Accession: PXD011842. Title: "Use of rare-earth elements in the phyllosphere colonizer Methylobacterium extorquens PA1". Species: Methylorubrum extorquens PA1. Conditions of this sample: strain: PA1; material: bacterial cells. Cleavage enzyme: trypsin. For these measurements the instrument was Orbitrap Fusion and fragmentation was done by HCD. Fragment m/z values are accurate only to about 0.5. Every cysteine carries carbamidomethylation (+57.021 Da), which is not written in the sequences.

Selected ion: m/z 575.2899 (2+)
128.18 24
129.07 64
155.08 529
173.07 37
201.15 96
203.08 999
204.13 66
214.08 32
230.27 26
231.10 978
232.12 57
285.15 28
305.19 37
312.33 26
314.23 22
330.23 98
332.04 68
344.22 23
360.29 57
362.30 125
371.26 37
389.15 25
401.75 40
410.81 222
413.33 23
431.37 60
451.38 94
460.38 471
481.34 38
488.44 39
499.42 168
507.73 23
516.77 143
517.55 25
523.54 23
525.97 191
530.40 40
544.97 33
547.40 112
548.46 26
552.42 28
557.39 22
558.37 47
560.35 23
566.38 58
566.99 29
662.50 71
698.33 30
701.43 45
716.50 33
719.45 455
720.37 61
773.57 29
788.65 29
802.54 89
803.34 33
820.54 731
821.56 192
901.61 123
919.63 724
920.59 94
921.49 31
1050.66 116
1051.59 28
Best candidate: VMVTGYHGTGK (confidence 0.99)
PTMs: none; Calculated monoisotopic mass: 1148.5648 Da; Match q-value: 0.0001; Species: Methylorubrum extorquens
Peak identities: 203.08 = a(2), 231.10 = b(2), 305.19 = y(3), 312.33 = b(3)-H2O, 330.23 = b(3), 344.22 = y(4)-H2O, 362.30 = y(4), 410.81 = y(8)^2+, 413.33 = b(4)-H2O, 431.37 = b(4), 451.38 = y(9)-H2O^2+, 460.38 = y(9)^2+, 481.34 = y(5)-H2O, 488.44 = b(5), 499.42 = y(5), 516.77 = y(10)-H2O^2+, 525.97 = y(10)^2+, 662.50 = y(6), 701.43 = y(7)-H2O, 719.45 = y(7), 720.37 = y(7) iso1, 788.65 = b(7), 802.54 = y(8)-H2O, 803.34 = y(8)-H2O iso1, 820.54 = y(8), 821.56 = y(8) iso1, 901.61 = y(9)-H2O, 919.63 = y(9), 920.59 = y(9) iso1, 1050.66 = y(10), 1051.59 = y(10) iso1